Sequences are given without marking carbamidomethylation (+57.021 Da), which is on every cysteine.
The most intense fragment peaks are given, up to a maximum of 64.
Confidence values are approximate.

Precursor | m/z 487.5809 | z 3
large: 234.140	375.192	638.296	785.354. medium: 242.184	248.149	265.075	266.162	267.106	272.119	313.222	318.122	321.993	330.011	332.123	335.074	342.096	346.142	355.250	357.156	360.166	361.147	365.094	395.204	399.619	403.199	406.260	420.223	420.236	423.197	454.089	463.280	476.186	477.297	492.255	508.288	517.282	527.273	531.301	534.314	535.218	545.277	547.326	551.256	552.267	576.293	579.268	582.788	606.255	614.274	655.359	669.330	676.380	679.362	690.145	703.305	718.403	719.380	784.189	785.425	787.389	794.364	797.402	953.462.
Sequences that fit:
* LKHEPAFSMWSK | firm, 99%
PTMs: none
Chemical formula: C68H101N17O17S
Explained intensity: 26%
Neutral mass: 1459.721 Da
Order not fixed by the main ion series: L1-K2, H3-E4, P5-A6, W10-K12
Assignments: 420.22 (y3 +WSK), 551.26 (y4 +M), 638.30 (y5 +S), 785.35 (y6 +F), 953.46 (y8 +PA), 242.18 (b2 +LK), 508.29 (b4 +HE), 676.38 (b6 +PA), 403.20 (y3-NH3), 395.20 (int. KHE), 492.26 (int. KHEP)

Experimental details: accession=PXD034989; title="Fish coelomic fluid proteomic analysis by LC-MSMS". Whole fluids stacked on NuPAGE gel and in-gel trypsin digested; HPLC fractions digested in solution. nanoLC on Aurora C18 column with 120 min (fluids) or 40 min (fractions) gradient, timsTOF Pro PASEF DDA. The digesting enzyme was trypsin. Spectra were acquired on timsTOF Pro.